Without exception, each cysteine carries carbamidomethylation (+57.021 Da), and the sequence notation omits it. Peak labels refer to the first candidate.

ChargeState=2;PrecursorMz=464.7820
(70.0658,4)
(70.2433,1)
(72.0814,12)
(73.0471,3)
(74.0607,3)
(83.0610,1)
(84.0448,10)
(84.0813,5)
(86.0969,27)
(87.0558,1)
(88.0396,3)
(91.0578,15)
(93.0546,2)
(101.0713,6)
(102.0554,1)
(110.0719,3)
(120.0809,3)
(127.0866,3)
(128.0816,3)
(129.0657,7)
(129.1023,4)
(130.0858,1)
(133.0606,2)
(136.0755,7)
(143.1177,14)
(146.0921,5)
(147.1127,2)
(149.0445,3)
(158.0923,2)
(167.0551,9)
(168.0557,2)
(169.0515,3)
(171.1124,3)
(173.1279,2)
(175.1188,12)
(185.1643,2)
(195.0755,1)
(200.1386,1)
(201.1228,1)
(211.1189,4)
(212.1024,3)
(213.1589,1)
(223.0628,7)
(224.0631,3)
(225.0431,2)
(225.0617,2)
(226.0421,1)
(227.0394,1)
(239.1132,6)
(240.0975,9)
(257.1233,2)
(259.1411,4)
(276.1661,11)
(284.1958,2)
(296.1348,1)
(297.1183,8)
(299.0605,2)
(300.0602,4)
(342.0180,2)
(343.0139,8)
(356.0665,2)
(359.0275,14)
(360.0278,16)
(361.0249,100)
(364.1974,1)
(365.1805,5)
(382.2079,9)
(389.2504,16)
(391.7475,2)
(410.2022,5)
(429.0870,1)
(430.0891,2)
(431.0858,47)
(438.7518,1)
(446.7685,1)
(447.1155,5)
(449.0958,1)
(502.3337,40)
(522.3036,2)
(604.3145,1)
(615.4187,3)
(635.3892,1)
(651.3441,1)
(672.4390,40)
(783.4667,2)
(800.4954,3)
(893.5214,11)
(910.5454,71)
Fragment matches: 74.0607 is imm(T), 84.0448 is imm(Q-NH3), 86.0969 is imm(L/I), 101.0713 is a1, 158.0923 is y1-NH3, 175.1188 is y1, 239.1132 is b2-H2O, 240.0975 is b2-NH3, 257.1233 is b2, 259.1411 is y2-NH3, 276.1661 is y2, 284.1958 is internal-GIL, 296.1348 is b3-H2O, 297.1183 is b3-NH3, 389.2504 is y3, 391.7475 is y7-H2O++, 410.2022 is b4-NH3, 502.3337 is y4, 522.3036 is b5-H2O, 615.4187 is y5, 635.3892 is b6-H2O, 672.4390 is y6, 783.4667 is y7-NH3, 800.4954 is y7
Assignment: QQGILITR - very high
Calculated mass: 927.5502 Da | Error: -0.8 ppm | Cleavages seen: 7 of 7 | Measured neutral mass: 927.549 Da

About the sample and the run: The material is from Pseudomonas aeruginosa BWHPSA046. The sample: strain: PAO1; material: total cell lysate; extract: streptavidin enrichment of desthiobiotin-clicked proteins. The digesting enzyme was trypsin. Tandem mass spectra were obtained on Q Exactive Plus. Processing: isotope clusters collapsed and converted to charge 1; other peaks left as measured.